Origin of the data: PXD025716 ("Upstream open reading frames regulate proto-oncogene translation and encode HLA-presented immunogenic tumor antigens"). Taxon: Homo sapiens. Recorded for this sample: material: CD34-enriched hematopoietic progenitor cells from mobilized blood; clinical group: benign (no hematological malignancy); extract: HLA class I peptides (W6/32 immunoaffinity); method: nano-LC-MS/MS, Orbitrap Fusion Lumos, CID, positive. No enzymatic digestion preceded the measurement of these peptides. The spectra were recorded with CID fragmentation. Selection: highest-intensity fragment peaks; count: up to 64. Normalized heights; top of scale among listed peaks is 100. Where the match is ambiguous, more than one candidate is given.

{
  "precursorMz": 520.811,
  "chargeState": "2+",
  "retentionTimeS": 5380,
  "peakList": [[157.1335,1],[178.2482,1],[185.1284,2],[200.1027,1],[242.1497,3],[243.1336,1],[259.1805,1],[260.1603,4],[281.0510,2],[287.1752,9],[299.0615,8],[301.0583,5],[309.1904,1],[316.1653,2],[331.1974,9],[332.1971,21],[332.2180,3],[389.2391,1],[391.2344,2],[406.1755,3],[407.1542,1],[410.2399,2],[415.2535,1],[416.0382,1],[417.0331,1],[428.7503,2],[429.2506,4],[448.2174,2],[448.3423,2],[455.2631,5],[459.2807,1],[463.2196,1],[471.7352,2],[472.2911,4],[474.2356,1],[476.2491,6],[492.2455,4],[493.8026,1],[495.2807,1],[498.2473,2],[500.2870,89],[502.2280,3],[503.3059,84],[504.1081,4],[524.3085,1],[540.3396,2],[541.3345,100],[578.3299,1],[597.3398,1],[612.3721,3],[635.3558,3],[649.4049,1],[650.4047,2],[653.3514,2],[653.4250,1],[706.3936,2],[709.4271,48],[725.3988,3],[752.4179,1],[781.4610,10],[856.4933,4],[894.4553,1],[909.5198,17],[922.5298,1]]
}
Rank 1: ALFPAPLAQI
How sure: 99%
Not ruled out: none found
PTMs: none
Explained intensity: 64%
Backbone bonds with an ion: 8 of 9
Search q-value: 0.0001
Order taken from the database: A1-L2
Fragment annotation:
157.1335 a(2)
185.1284 b(2)
200.1027 int AQ
242.1497 y(2)-H2O
243.1336 y(2)-NH3
260.1603 y(2)
316.1653 int FPA
331.1974 y(3)
332.1971 b(3)
410.2399 int PLAQ
429.2506 b(4)
472.2911 a(5)
500.2870 b(5)
524.3085 y(5)-NH3
541.3345 y(5)
578.3299 int PAPLAQ
597.3398 b(6)
612.3721 y(6)
709.4271 y(7)
781.4610 b(8)
856.4933 y(8)
909.5198 b(9)
Further peaks fit a co-eluting peptide: FLFGGLAGMGA [z=2] - y(5) 406.1755, b(6) 635.3558, b(7) 706.3936, b(9) 894.4553